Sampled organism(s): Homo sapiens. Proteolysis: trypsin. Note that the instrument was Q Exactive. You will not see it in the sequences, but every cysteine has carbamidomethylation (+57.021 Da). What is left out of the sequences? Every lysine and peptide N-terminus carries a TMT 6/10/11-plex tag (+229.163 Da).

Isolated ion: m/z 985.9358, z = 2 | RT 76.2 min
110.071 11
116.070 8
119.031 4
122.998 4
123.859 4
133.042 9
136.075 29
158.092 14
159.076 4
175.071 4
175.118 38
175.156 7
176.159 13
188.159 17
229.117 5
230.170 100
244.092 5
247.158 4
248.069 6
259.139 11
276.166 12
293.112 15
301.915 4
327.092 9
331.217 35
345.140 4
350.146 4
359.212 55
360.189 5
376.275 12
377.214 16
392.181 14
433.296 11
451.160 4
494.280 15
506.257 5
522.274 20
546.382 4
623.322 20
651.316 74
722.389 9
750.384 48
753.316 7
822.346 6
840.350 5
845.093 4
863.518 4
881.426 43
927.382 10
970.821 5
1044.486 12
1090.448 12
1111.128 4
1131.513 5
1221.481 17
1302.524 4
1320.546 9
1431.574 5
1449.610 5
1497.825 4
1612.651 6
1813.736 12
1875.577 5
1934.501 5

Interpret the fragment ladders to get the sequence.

Charge 2+ and m/z 985.9358 put the neutral mass of the precursor at 1969.857 Da.

y ions in order from the C-terminus, measured from water plus a proton (19.018):
y1 175.118: +156.100 = R
y2 276.166: +101.048 = T
y3 377.214: +101.048 = T
y4 506.257: +129.043 = E
y6 753.316: +247.059 = a gap that could be C(+57.02) + S
y7 840.350: +87.034 = S
y8 927.382: +87.032 = S
y9 1090.448: +163.066 = Y
y10 1221.481: +131.033 = M
y11 1320.546: +99.065 = V
y13 1612.651: +292.105 = a gap that could be E + Y
MH+ minus the last y ion: 358.21 = E with the terminal +229.16

b series | from N-terminus | start H+ (1.007):
b1 359.212: +358.205 = E with the terminal +229.16
b2 522.274: +163.062 = Y
b3 651.316: +129.042 = E
b4 750.384: +99.068 = V
b5 881.426: +131.042 = M
b6 1044.486: +163.060 = Y
b7 1131.513: +87.027 = S

Putting the steps together: EYEVMYSS<247.059>ETTR. This is not a full sequence.

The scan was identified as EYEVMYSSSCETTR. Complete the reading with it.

247.059 = SC(cam) (calculated 247.063)
Total: 1969.860 Da calculated, 1969.857 Da from the precursor.

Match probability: 99%
Marked peaks: C(cam) immonium = 133.042, Y immonium = 136.075, y1-NH3 = 158.092, int(SS) = 175.071, y1 = 175.118, int(EV) = 229.117, tag ion = 230.170, int(SC) = 248.069, y2-NH3 = 259.139, y2 = 276.166, int(YE) = 293.112, a1 = 331.217, b1 = 359.212, y3-NH3 = 360.189, y3 = 377.214, int(YEV) = 392.181, a2 = 494.280, y4 = 506.257, b2 = 522.274, a3 = 623.322, b3 = 651.316, a4 = 722.389, b4 = 750.384, y6 = 753.316, y7-H2O = 822.346, y7 = 840.350, b5 = 881.426, y8 = 927.382, b6 = 1044.486, y9 = 1090.448, b7 = 1131.513, y10 = 1221.481, y11 = 1320.546, y12-H2O = 1431.574, y13 = 1612.651